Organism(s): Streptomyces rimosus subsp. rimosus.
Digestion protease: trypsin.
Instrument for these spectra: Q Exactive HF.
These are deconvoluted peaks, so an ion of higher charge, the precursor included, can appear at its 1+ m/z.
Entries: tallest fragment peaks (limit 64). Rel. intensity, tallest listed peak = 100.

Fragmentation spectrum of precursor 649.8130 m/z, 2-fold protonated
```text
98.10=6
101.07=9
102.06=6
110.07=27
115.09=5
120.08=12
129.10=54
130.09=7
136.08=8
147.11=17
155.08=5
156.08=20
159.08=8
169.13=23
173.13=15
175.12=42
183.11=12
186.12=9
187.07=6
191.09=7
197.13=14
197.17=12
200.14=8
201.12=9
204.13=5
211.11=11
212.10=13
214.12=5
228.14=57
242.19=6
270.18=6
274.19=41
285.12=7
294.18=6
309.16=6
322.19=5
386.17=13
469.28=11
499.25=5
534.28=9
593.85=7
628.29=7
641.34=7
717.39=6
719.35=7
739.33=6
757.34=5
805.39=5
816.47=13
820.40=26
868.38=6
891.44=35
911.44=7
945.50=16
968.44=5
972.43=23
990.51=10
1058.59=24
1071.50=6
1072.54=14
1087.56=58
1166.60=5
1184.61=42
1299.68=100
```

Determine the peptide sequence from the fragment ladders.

Precursor m/z 649.8130, charge 2+, neutral mass 1297.611 Da.

Reading the y ions from the C-terminus, with water plus a proton (19.018) as the start:
y1 156.08: +137.06 = H
y2 285.12: +129.04 = E
y3 386.17: +101.05 = T
y4 499.25: +113.08 = L/I
y5 628.29: +129.04 = E
y6 757.34: +129.05 = E
y8 972.43: +215.09 = perhaps N + T, or Q + S (order unknown)
y9 1071.50: +99.07 = V
Spacing between the final y ion and MH+: 227.12 = perhaps A + R, or L/I + N, or Q + V (order unknown)

Together the steps give [227.12 Da]V[215.09 Da]EELTEH, with each open stretch written as its mass. Any L could be I.

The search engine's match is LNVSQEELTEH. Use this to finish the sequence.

227.12: LN, 227.127 by calculation
215.09: SQ, 215.091 by calculation
Its calculated mass is 1297.615 Da, and the precursor gives 1297.611.

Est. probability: 0.99
Assigned peaks: {"imm. Q": 101.07, "imm. E": 102.06, "imm. H": 110.07, "y1+": 156.08, "a2+": 200.14, "b2-NH3+": 211.11, "b2+": 228.14, "y2+": 285.12, "y3+": 386.17, "y4+": 499.25, "y5+": 628.29, "y6-H2O+": 739.33, "y6+": 757.34, "y8+": 972.43, "y9+": 1071.50}